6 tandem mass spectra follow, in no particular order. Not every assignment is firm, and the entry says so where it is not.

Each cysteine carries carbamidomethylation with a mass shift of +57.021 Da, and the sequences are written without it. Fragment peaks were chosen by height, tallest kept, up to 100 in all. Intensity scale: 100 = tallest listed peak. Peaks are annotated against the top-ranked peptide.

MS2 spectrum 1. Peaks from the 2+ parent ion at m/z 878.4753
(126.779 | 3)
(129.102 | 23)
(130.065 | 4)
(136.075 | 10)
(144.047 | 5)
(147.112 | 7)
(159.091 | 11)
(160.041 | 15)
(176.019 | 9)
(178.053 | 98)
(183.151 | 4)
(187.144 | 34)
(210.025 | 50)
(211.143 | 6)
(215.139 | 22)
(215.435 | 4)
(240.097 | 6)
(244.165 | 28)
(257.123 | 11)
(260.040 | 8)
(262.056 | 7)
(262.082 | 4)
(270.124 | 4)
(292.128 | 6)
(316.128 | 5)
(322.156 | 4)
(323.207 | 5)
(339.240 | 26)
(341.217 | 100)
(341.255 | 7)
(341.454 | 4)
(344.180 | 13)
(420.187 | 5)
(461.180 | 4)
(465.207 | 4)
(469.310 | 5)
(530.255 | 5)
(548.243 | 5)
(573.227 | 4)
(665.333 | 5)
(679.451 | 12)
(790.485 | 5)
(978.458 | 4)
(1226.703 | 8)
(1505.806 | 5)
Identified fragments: y(1)-H2O 129.10, Imm-Y 136.08, y(1) 147.11, Imm-W 159.09, a(2) 187.14, internal PL 211.14, b(2) 215.14, y(2) 244.17, internal QQ 257.12, internal YQ 292.13, internal EW 316.13, y(3)-H2O 323.21, internal PLK 339.24, y(3) 341.22, b(3) 344.18, internal YQQ 420.19, y(4) 469.31, b(4) 530.26, internal YQQQ 548.24, y(6) 679.45, y(7)-NH3 790.49
Likeliest peptide: TIEWYQQQPLKPPK
Estimated probability: 99%
Mods: none
Monoisotopic mass: 1754.9356 Da
Intensity explained: 56%
From protein: Immunoglobulin lambda variable 3 (Iglv3, A0A0B4J1K5)
Residues: 51-64
Species: Mus musculus
Observed mass: 1754.936 Da

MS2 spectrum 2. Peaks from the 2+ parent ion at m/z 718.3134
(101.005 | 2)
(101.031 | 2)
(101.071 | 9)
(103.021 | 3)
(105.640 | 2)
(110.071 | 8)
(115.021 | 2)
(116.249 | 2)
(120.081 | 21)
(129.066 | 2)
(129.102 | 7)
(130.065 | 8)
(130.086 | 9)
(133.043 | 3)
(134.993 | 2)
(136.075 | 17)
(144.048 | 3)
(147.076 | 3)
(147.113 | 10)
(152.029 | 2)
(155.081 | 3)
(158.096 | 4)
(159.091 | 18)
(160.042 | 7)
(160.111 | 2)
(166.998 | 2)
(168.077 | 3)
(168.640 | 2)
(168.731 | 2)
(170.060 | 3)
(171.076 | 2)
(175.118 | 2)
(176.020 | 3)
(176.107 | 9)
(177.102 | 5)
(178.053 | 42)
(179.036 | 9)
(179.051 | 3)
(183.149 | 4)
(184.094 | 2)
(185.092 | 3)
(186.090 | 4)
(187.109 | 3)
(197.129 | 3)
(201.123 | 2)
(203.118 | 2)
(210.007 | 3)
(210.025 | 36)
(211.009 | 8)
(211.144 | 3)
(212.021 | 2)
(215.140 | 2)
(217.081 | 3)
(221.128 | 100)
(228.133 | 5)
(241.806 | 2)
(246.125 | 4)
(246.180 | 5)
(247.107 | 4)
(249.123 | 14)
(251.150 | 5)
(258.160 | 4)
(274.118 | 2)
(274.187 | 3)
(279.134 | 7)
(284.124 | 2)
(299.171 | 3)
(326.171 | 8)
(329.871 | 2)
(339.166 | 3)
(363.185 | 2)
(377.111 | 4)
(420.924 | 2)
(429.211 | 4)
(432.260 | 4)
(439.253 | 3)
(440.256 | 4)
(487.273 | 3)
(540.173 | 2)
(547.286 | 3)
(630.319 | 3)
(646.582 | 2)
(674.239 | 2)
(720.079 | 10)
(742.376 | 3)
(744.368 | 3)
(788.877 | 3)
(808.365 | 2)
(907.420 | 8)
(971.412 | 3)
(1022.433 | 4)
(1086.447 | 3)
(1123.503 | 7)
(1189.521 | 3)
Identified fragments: Imm-F 120.08, y(1)-H2O 129.10, y(1)-NH3 130.09, Imm-Y 136.08, y(1) 147.11, Imm-W 159.09, a(2) 221.13, y(2) 246.18, b(2) 249.12, internal NM[+15.9949]D 377.11, y(3) 432.26, internal DYNM[+15.9949] 540.17, y(4) 547.29, y(5)-CH4SO 630.32, y(6)-CH4SO 744.37, y(6) 808.37, y(8) 1086.45, y(9)-CH4SO 1123.50
Likeliest peptide: TFTDYNM[+15.9949]DWVK
Estimated probability: 95%
Mods: oxidation on M7
Monoisotopic mass: 1434.6126 Da
Intensity explained: 40%
From protein: Immunoglobulin heavy variable V1-18 (Ighv1-18, A0A0A6YXN4)
Residues: 47-57
Species: Mus musculus
Observed mass: 1434.612 Da

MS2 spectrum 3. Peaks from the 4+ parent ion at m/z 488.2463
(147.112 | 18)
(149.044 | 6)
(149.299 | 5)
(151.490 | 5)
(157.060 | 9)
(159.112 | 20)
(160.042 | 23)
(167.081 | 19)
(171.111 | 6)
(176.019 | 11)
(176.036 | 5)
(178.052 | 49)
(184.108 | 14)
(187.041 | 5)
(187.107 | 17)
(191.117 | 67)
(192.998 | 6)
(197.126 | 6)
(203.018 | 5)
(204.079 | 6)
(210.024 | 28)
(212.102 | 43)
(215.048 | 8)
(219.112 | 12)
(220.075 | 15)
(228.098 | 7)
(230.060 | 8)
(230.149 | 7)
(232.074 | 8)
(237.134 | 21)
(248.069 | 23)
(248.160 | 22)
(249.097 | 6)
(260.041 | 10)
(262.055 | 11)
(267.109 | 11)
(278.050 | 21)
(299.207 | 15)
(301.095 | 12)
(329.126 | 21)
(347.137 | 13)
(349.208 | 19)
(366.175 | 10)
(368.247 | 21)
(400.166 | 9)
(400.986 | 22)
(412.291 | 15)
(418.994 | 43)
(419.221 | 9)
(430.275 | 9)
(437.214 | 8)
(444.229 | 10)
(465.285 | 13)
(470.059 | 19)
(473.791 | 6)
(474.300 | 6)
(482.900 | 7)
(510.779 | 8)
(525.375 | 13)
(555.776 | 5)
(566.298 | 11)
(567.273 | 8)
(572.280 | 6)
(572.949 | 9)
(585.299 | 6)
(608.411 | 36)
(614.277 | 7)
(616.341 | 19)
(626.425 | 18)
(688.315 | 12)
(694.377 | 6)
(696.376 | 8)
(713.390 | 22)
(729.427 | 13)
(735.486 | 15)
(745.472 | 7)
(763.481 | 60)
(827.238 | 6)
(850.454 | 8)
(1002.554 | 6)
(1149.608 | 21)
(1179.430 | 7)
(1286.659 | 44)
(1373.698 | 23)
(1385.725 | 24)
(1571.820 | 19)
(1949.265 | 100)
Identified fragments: y(1) 147.11, a(2) 191.12, b(2) 219.11, y(2)-H2O 230.15, y(2) 248.16, internal CSV-H2O 329.13, internal CSV 347.14, y(3) 349.21, internal VHE 366.18, internal HEGL 437.21, y(9)++ 510.78, y(10)-H2O++ 566.30, y(6)-NH3 696.38, y(6) 713.39, y(7) 850.45, y(9)-H2O 1002.55, y(10) 1149.61, y(11) 1286.66, y(12) 1385.73, y(14) 1571.82
Likeliest peptide: FACSVVHEGLHNHLTTK
Estimated probability: 99%
Mods: only the fixed ones
Monoisotopic mass: 1948.9578 Da
Intensity explained: 26%
Observed mass: 1948.956 Da

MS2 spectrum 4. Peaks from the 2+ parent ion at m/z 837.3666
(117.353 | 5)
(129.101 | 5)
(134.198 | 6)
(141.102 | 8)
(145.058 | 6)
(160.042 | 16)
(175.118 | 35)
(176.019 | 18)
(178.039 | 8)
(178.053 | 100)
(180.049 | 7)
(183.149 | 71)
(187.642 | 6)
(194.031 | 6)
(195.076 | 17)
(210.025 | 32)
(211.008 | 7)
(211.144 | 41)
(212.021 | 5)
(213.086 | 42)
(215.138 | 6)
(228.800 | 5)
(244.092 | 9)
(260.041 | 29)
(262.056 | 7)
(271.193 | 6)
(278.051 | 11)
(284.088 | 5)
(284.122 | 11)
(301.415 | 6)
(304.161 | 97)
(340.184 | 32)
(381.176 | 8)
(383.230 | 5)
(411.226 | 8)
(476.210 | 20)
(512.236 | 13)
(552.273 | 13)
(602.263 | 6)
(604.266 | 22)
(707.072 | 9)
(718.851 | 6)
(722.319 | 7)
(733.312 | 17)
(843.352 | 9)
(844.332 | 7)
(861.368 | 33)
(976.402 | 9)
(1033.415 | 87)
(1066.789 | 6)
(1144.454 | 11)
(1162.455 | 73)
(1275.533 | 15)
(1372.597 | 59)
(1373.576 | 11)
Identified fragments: y(1) 175.12, internal PL-CO 183.15, internal PL 211.14, b(2)-H2O 213.09, internal DQ 244.09, b(3)-H2O 284.12, y(2) 304.16, internal PLE 340.18, b(4)-H2O 381.18, internal TAPL 383.23, internal APLE 411.23, y(4) 476.21, internal PLEGD 512.24, y(5) 604.27, y(13)++ 722.32, y(6) 733.31, y(7)-H2O 843.35, y(7)-NH3 844.33, y(7) 861.37, y(8) 976.40, y(9) 1033.42, y(10)-H2O 1144.45, y(10) 1162.46, y(11) 1275.53, y(12) 1372.60
Likeliest peptide: ETAPLEGDQQ[+0.9840]QGDER
Estimated probability: 95%
Mods: deamidation on Q10
Monoisotopic mass: 1672.7176 Da
Intensity explained: 66%
From protein: Y-box-binding protein 2 (Ybx2, Q9Z2C8)
Residues: 259-273
Species: Mus musculus
Observed mass: 1672.719 Da

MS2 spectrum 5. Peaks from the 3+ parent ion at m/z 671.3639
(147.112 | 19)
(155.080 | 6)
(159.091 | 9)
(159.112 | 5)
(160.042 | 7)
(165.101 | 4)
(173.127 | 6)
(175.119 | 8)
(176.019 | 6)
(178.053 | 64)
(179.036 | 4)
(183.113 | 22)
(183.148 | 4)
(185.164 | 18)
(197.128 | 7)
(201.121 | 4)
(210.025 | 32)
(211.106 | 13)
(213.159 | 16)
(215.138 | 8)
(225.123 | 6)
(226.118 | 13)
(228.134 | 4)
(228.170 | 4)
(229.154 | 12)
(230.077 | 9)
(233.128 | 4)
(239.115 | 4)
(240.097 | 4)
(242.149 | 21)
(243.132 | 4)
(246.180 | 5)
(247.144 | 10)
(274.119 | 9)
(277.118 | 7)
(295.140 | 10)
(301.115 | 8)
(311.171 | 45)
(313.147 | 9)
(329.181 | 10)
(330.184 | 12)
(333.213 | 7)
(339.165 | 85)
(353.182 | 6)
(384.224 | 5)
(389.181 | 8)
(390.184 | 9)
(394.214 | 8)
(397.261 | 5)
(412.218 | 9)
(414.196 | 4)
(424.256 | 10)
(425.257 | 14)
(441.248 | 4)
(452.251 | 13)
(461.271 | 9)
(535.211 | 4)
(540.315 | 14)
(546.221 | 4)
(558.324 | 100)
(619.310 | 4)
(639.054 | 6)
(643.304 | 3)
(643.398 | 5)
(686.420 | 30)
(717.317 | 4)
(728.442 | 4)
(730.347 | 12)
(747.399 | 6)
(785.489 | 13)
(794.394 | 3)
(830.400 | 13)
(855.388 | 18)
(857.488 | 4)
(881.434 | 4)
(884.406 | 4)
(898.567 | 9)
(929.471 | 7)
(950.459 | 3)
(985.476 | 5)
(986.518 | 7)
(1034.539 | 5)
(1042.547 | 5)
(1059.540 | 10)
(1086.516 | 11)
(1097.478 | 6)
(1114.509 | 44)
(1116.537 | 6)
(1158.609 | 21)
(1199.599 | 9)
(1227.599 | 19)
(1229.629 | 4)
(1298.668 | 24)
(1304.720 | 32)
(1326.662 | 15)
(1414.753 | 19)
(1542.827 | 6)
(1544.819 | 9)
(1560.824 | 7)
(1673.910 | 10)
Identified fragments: y(1) 147.11, a(2) 201.12, b(2)-H2O 211.11, internal PGA 226.12, y(2)-H2O 228.17, y(2)-NH3 229.15, y(2) 246.18, a(3) 329.18, y(3) 333.21, b(3)-H2O 339.17, internal PGASV 412.22, b(4)-H2O 452.25, y(5) 461.27, y(6)-H2O 540.32, y(6) 558.32, b(10) 1086.52, b(11) 1199.60, b(12) 1298.67, y(14) 1414.75, y(15) 1542.83
Likeliest peptide: Q[+0.9840]VQLQQSGSELVRPGASVK
Estimated probability: 65%
Next best: QVQ[+0.9840]LQQSGSELVRPGASVK 20%; QVQLQ[+0.9840]QSGSELVRPGASVK 10%
The site of the modification is ambiguous.
From protein: ScFv 6H8 protein (scFv 6H8, Q7TQM2)
Residues: 1-19
Species: Mus musculus
Observed mass: 2011.070 Da

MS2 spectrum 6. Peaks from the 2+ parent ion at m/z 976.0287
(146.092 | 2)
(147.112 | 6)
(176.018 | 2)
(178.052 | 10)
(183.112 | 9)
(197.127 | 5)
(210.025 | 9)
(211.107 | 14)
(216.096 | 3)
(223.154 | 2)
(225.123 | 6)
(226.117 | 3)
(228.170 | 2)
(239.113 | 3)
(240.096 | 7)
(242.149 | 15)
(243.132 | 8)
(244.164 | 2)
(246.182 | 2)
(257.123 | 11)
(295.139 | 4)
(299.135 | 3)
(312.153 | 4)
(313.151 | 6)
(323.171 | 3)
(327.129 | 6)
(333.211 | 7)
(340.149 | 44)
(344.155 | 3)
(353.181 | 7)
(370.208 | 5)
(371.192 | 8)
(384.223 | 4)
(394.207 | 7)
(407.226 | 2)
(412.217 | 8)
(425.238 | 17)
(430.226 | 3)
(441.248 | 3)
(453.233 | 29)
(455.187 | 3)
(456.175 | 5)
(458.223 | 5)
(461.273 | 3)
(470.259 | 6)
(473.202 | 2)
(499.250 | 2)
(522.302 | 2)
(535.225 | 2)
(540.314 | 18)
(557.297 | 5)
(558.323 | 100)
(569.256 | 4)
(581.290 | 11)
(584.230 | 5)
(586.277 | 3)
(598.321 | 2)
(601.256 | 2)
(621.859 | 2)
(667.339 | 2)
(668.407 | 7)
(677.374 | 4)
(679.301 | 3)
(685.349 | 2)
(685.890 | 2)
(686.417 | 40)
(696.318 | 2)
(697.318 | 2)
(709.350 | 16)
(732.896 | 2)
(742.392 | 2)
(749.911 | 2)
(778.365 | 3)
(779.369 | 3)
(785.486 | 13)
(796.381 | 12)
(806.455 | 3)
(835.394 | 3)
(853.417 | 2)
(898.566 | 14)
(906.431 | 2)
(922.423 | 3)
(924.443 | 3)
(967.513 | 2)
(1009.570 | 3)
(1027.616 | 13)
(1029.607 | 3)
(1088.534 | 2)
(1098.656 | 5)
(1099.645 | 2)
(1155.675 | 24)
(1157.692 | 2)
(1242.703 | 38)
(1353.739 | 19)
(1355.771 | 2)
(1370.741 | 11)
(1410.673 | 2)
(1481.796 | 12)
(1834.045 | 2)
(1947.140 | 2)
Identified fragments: y(1) 147.11, internal Q[-17.0265]L-CO 197.13, b(2)-H2O 211.11, internal QS 216.10, internal Q[-17.0265]L 225.12, internal PGA 226.12, y(2)-H2O 228.17, internal LQ 242.15, internal EL 243.13, y(2) 246.18, internal QQ 257.12, a(3) 312.15, internal PGAS 313.15, y(3) 333.21, b(3) 340.15, internal QQS 344.16, internal Q[-17.0265]LQ 353.18, internal LQQ 370.21, internal GAEL 371.19, internal PGASV 412.22, a(4) 425.24, b(4) 453.23, y(5) 461.27, y(6)-H2O 540.31, y(6) 558.32, b(5) 581.29, y(13)++ 621.86, y(7)-H2O 668.41, y(14)-NH3++ 677.37, y(14)++ 685.89, y(7) 686.42, b(6) 709.35, y(15)++ 749.91, b(7)-H2O 778.37, b(7)-NH3 779.37, y(8) 785.49, b(7) 796.38, y(16)++ 806.46, b(8)-H2O 835.39, b(8) 853.42, y(9) 898.57, b(9)-H2O 906.43, b(9) 924.44, precursor-NH3++ 967.51, y(10) 1027.62, y(11) 1098.66, y(12) 1155.68, y(13) 1242.70, y(14)-NH3 1353.74, y(14) 1370.74, y(15)-NH3 1481.80
Likeliest peptide: EVQ[-17.0265]LQQSGAELVKPGASVK
Estimated probability: 75%
Next best: something unlisted 25%
Observed mass: 1950.043 Da

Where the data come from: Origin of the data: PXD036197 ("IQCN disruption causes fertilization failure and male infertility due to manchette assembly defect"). Sample from Mus musculus. The study examines how loss of the IQ-motif protein IQCN causes sperm head defects and fertilization failure. Calmodulin was immunoprecipitated from testes of wild-type and Iqcn knockout mice (two per group) and co-precipitated proteins were quantified label-free by LC-MS to find calmodulin-binding proteins altered by IQCN loss. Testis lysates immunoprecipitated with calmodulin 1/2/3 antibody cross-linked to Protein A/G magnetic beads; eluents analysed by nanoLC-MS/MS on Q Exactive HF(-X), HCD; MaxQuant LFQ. Proteolysis: trypsin. These spectra were measured on Q Exactive HF. Peaks come from MaxQuant's processed lists, in which most multiply charged fragments are given as 1+.